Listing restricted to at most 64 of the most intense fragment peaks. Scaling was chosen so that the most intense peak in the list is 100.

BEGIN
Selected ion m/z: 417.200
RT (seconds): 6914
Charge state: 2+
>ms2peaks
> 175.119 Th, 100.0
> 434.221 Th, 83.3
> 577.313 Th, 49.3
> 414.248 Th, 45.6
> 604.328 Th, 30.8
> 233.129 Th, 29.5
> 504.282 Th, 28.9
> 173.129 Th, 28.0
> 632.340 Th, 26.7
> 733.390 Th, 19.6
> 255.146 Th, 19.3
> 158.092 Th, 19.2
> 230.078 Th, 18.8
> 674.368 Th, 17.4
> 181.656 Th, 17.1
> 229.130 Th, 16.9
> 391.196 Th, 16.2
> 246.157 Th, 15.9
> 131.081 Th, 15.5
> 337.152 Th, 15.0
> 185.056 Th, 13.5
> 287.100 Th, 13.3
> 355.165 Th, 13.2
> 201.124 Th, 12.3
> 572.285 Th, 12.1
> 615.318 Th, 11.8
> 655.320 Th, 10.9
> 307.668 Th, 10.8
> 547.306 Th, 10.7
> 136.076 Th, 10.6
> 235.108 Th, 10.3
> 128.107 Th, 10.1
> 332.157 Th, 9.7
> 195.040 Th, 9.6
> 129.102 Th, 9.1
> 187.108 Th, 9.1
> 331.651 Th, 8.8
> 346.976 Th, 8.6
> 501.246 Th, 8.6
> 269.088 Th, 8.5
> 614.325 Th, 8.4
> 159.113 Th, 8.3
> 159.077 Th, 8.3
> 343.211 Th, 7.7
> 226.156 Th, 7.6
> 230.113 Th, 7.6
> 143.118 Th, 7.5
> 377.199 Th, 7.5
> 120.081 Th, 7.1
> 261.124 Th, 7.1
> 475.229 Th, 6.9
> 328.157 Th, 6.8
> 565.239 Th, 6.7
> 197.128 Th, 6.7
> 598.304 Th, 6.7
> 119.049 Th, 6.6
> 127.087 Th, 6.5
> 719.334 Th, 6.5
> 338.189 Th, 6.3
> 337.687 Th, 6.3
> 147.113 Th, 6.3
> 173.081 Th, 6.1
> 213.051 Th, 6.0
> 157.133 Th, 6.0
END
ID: DNGIGMAR
Conf.: 99%
Modifications: none | Chemical formula: C32H56N12O12S | Matched intensity: 33% | Protein: Chaperone protein HtpG (htpG, P9WMJ7) | Protein's organism: Mycobacterium tuberculosis | Observed mass: 832.385 Da
Assignments:
158.092  y1-NH3
175.119  y1
213.051  b2-NH3
229.130  y2-NH3
230.078  b2
246.157  y2
269.088  b3-H2O
287.100  b3
377.199  y3
434.221  y4
547.306  y5
604.328  y6

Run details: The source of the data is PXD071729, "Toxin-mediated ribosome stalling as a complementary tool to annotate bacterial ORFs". The sample was obtained from Mycobacterium tuberculosis H37Rv. Enzyme: trypsin. MS instrument: Orbitrap Eclipse.